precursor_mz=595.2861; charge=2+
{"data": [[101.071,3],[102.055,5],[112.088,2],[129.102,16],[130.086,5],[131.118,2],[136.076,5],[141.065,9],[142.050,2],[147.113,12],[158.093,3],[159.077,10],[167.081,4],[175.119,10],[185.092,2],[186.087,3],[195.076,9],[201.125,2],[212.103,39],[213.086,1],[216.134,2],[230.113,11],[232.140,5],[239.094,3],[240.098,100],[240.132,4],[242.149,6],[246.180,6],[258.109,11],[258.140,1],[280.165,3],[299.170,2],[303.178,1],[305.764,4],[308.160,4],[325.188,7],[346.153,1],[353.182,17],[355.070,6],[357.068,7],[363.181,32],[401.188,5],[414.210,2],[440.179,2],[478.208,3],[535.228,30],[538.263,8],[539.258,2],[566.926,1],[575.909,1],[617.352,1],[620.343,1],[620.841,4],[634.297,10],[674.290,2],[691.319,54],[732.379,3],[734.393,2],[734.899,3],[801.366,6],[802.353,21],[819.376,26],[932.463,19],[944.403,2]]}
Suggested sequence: E[+57.0215]ALQGVGDMGR
How sure: 35%
Close rivals: [+57.0215]-EALQGVGDMGR (confidence 25%); none of these (confidence 40%)
Too few site-determining ions to place the modification firmly.
Matched peaks (first sequence):
175.12,y1
232.14,y2
363.18,y3
478.21,y4
535.23,y5
634.30,y6
691.32,y7
819.38,y8
932.46,y9
258.11,b2
158.09,y1-NH3
346.15,y3-NH3
674.29,y7-NH3
801.37,y8-H2O
802.35,y8-NH3
401.19,y8-H2O^2
240.10,b2-H2O
353.18,b3-H2O
538.26,b5-H2O
159.08,a1
230.11,a2
186.09,internal QG
242.15,internal LQ
299.17,internal LQG
101.07,immonium Q
112.09,immonium R-NH3

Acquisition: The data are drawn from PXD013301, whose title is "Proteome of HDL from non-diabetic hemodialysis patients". Organism: Homo sapiens. The study characterises the protein composition of HDL particles isolated from plasma of non-diabetic hemodialysis patients and compares it with HDL from healthy potential kidney donors. Label-free quantification identifies HDL proteins that are more or less abundant in hemodialysis patients. Experimental condition: material: HDL from plasma; clinical group: hemodialysis, non-diabetic. The peptides come from proteins digested with trypsin. Acquisition was done on Q Exactive.